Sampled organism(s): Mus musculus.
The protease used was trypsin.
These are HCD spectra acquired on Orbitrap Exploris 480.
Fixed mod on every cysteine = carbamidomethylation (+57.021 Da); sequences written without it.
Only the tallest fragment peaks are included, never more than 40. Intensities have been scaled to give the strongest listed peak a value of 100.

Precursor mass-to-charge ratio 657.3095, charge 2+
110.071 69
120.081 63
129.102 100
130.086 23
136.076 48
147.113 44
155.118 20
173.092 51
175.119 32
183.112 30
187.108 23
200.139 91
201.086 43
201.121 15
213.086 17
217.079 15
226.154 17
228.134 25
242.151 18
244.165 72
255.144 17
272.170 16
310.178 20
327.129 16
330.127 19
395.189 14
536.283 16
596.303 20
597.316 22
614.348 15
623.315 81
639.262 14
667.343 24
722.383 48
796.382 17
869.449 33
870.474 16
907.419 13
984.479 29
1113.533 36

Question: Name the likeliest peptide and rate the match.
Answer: AEEDFVSYTPR (probable)

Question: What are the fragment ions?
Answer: immonium F (120.08); immonium Y (136.08); a(2) (173.09); y(1) (175.12); VS internal (187.11); b(2) (201.09); y(2)-NH3 (255.14); y(2) (272.17); b(3) (330.13); y(4) (536.28); y(5) (623.32); y(6) (722.38); y(7) (869.45); y(8) (984.48); y(9) (1113.53)

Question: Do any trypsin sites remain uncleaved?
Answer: It has none.